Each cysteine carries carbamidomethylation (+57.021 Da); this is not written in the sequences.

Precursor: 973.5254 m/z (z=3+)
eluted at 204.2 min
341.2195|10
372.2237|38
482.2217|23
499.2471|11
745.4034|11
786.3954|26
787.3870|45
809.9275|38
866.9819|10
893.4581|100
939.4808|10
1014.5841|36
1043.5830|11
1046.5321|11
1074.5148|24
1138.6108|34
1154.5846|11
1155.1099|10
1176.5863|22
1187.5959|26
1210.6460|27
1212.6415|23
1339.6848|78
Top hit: LGGIIIHSLHPDDLHLLDEVTVGMPAR [0.60]; something else [0.40]
Peak identities: 341.2195 is b4, 809.9275 is b15^2, 939.4808 is y17^2, 1074.5148 is y10, 1176.5863 is y21^2, 1187.5959 is y11

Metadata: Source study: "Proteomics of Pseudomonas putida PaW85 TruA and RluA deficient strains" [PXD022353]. Derived from Pseudomonas putida KT2440. The sample: strain: PaW85 (KT2440 isogenic); material: whole cells; genotype: truA deletion; medium: M9 glucose + casamino acids; time: mid-log phase. Proteolytic enzyme: trypsin. Acquisition instrument: LTQ Orbitrap XL.